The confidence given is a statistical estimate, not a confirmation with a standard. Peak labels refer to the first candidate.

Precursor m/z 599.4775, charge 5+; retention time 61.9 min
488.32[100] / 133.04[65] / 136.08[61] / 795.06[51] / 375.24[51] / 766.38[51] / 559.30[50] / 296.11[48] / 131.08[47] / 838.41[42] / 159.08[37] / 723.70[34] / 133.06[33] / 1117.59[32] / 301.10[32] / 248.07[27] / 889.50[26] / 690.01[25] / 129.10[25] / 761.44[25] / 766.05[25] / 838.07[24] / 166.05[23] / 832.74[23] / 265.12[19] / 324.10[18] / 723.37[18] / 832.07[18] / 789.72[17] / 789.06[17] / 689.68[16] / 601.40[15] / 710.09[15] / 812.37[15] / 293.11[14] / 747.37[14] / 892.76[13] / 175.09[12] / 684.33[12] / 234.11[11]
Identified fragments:
131.08: a2
133.04: immonium C(cam)
136.08: immonium Y
159.08: b2
248.07: int(SC[Carbamidomethyl])
265.12: int(YE-CO)
293.11: int(YE)
296.11: int(C[Carbamidomethyl]Y-CO)
301.10: b3-H2O
324.10: int(C[Carbamidomethyl]Y)
375.24: y3
488.32: y4
559.30: y9++
601.40: y5
689.68: y17+++
690.01: y17+++ iso1
723.37: y18+++
723.70: y18+++ iso1
761.44: y6
766.05: y20+++
766.38: y20+++ iso1
795.06: y21+++
838.07: y22+++
838.41: y22+++ iso1
889.50: y7
1117.59: y9
Proposed peptide: ASC[Carbamidomethyl]YESGATTTRHTTDHPMQC[Carbamidomethyl]ILTRV
Conf.: fairly high
Alternatives: none
Modifications: carbamidomethylation on C3 and carbamidomethylation on C21 | Formula: C122H197N39O43S3 | Calculated mass: 2992.3590 Da | Error: -2.6 ppm | Measured neutral mass: 2992.351 Da | Specificity: one end was not made by the enzyme | Residues whose order the peaks leave open: A1-S2, C3-Y4, G7-A8, T10-H17, P18-M19, T24-V26

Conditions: The digestion used Asp-N. Spectra were recorded on Orbitrap Exploris 480 using HCD fragmentation.